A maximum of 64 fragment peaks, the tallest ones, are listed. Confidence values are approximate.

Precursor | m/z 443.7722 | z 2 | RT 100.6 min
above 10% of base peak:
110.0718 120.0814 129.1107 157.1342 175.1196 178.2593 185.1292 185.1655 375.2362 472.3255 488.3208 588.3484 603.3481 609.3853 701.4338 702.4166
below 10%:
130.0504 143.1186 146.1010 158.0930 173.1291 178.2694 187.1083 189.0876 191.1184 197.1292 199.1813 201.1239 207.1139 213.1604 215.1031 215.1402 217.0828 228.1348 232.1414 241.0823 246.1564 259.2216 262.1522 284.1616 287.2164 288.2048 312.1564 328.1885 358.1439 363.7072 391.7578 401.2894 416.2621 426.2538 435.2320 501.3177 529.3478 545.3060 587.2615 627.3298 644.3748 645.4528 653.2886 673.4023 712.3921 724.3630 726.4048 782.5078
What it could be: {"AIVDIISR": "99%"}
Modified residues: none | Formula: C39H71N11O12 | Theoretical neutral mass: 885.5284 Da | Explained intensity: 56% | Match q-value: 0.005 | From protein: Probable sugar kinase protein (RHE_CH00135, Q2KDX6) | Organism: Rhizobium etli | Precursor neutral mass: 885.530 Da
Peak labels: 702.42 -> y6, 157.13 -> a2, 603.35 -> y5, 488.32 -> y4, 175.12 -> y1, 185.13 -> b2, 375.24 -> y3, 185.17 -> internal IV-CO, 201.12 -> internal IS, 158.09 -> y1-NH3, 213.16 -> internal IV, 262.15 -> y2, 215.10 -> internal VD, 328.19 -> internal IVD, 187.11 -> internal VD-CO, 173.13 -> internal IS-CO

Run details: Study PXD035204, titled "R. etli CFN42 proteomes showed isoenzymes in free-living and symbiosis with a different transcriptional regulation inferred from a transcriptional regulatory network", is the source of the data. Sample from Rhizobium etli CFN 42. Sample conditions: strain: CFN42; material: bacteroids from root nodules; setting: symbiosis with Phaseolus vulgaris; time: 18 days post-inoculation. The proteins were cleaved with trypsin. The fragmentation method was HCD, and the measurements were made on LTQ.